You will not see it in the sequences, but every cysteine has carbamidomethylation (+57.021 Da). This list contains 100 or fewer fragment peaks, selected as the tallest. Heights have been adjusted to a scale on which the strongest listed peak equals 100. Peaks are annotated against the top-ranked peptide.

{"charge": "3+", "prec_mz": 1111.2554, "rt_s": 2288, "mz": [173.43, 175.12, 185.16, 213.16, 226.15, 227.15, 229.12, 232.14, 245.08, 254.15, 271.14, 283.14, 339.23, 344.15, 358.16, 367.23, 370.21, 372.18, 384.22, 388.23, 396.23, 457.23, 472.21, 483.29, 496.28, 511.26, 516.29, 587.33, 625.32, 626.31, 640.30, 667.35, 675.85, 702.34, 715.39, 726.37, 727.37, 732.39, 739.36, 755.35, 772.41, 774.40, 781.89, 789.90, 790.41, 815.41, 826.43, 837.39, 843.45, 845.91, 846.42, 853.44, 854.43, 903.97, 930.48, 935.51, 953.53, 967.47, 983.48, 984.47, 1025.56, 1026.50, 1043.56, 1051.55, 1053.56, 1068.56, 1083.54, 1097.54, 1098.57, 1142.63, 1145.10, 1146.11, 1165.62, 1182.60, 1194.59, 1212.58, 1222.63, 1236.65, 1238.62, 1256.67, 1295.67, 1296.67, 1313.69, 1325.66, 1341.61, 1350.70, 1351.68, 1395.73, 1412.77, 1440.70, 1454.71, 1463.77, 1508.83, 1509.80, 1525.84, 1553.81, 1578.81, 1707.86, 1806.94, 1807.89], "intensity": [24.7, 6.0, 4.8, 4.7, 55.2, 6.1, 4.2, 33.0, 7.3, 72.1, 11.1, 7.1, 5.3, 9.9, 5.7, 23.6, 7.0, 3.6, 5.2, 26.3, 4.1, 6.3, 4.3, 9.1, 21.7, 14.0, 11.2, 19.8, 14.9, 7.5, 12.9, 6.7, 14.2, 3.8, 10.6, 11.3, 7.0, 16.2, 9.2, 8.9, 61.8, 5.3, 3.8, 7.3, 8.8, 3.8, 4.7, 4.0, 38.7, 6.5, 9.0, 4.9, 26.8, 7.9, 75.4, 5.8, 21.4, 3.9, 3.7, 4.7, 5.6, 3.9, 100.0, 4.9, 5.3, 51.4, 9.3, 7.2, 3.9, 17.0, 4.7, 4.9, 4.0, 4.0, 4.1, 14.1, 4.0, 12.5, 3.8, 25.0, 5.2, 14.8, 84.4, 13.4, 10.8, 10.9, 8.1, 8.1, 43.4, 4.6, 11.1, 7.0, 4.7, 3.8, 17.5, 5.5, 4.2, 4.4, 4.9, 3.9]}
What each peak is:
y1 175.12
int(VI-CO) 185.16
int(VI) 213.16
a2 226.15
int(ID) 229.12
y2 232.14
int(DE) 245.08
b2 254.15
int(VGN) 271.14
int(PAN) 283.14
int(DEV) 344.15
int(IDE) 358.16
b3 367.23
int(VGNV) 370.21
int(LEE) 372.18
y4 388.23
y10-NH3 2+ 457.23
int(NIDE) 472.21
b4 496.28
int(PANID) 511.26
y5 516.29
y6 587.33
b5 625.32
int(PANIDE) 640.30
b12 2+ 675.85
y7 715.39
b6 726.37
b13 2+ 732.39
y8 772.41
b14 2+ 789.90
y9-NH3 826.43
y9 843.45
b15-NH3 2+ 845.91
b15-NH3 2+ isotope 846.42
b15 2+ 854.43
b16 2+ 903.97
y10 930.48
b8-H2O 935.51
b8 953.53
y11-H2O 1025.56
y11 1043.56
b9-NH3 1051.55
b9 1068.56
y12 1142.63
b21 2+ 1145.10
b10 1165.62
b11 1236.65
y13 1256.67
y14-H2O 1295.67
y14-NH3 1296.67
y14 1313.69
b12 1350.70
y15-NH3 1395.73
y15 1412.77
b13 1463.77
y16-NH3 1508.83
y16 1525.84
b14 1578.81
b15 1707.86
b16 1806.94
Candidate: (+26)-NILEETKVDPANIDEVIVGNVLSAGQAQGVGR (confidence 85%)
PTMs: an acetaldehyde adduct on the N-terminus; Precursor mass error: +0.7 ppm; Share of listed intensity explained: 81%; Cleavages seen: 28 of 31; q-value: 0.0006; Precursor neutral mass: 3330.744 Da; Order taken from the database: N1-I2, K7-V8, G29-V30

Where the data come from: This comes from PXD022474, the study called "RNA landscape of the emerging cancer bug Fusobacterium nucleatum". The sample was sourced from Fusobacterium nucleatum subsp. nucleatum ATCC 23726. The sample: strain: ATCC 23726. The peptides result from digestion with trypsin. Spectra were recorded on Orbitrap Fusion using HCD fragmentation.